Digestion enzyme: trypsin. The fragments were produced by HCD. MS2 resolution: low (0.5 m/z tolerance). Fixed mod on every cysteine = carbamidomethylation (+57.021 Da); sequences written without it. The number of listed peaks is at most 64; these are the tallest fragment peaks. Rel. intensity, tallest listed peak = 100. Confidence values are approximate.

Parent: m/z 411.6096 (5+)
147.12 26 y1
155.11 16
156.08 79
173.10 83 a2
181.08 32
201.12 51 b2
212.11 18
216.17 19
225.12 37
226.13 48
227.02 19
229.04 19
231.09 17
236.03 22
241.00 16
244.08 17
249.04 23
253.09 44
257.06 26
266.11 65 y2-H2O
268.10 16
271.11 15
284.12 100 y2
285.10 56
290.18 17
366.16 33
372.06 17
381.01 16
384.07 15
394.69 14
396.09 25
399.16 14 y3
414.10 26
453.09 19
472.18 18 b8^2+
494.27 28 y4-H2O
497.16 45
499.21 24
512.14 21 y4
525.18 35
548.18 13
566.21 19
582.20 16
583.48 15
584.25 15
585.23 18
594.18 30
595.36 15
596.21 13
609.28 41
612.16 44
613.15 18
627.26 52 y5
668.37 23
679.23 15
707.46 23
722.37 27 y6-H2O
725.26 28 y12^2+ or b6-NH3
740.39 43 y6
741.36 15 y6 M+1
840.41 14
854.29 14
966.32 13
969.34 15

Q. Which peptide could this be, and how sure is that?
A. LSQEFHSLEDKLDLDHK [0.99]